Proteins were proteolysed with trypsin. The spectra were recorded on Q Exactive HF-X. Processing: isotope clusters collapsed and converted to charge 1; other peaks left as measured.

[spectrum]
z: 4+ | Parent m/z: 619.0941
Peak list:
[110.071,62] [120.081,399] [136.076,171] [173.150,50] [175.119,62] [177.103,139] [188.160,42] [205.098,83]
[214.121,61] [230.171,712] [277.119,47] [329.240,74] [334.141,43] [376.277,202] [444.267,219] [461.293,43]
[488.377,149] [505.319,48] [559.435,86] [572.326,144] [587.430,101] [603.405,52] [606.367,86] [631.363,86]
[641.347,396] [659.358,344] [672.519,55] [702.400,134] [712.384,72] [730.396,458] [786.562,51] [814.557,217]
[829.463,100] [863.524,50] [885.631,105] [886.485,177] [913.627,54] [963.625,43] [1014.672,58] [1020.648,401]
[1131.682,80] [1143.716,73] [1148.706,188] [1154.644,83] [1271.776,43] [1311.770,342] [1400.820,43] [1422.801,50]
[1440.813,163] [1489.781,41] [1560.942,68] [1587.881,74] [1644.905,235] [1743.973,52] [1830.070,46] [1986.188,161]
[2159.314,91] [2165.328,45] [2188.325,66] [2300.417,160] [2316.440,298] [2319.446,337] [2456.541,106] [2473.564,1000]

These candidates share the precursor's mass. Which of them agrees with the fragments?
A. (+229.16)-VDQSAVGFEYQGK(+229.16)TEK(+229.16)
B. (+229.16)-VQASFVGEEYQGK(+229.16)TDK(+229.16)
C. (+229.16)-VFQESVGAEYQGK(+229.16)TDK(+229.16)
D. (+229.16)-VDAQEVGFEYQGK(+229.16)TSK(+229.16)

A - (+229.16)-VDQSAVGFEYQGK(+229.16)TEK(+229.16).

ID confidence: very strong, 99%
Identified fragments: y1 = 376.277, y2 = 505.319, y3 = 606.367, y4 = 963.625, y5 = 1020.648, y6 = 1148.706, y7 = 1311.770, y8 = 1440.813, y9 = 1587.881, y10 = 1644.905, y11 = 1743.973, b1 = 329.240, b2 = 444.267, b3 = 572.326, b4 = 659.358, b5 = 730.396, b6 = 829.463, b7 = 886.485, y6-NH3 = 1131.682, y8-H2O = 1422.801, b4-H2O = 641.347, b5-H2O = 712.384, a4 = 631.363, a5 = 702.400, internal GF-CO = 177.103, internal GF = 205.098, internal FE = 277.119, internal GFE = 334.141, imm. F = 120.081, imm. Y = 136.076, cleaved tag = 230.171